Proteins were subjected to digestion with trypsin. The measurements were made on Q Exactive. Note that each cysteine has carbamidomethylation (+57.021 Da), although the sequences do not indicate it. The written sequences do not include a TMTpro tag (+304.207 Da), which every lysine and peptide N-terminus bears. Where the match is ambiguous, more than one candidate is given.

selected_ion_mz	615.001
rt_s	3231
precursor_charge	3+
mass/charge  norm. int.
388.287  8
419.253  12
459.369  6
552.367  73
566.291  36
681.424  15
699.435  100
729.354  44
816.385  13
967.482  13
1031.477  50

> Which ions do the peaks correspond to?
y2 = 552.37, y3 = 699.44, b1 = 419.25, b2 = 566.29, b3 = 729.35, b4 = 816.39, b6 = 1031.48, y3-H2O = 681.42, b6-CH4SO = 967.48

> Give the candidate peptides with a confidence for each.
NM(ox)YSTNIFTK
Confidence in the match: high

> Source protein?
Arylsulfatase B (ARSB, P15848), residues 208 to 217.

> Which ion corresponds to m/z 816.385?
m/z 816.385 is labelled b4, which refers to the first 4 residues (NMYS), charge 1+.

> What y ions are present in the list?
y2 and y3.

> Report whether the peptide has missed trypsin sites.
There are none.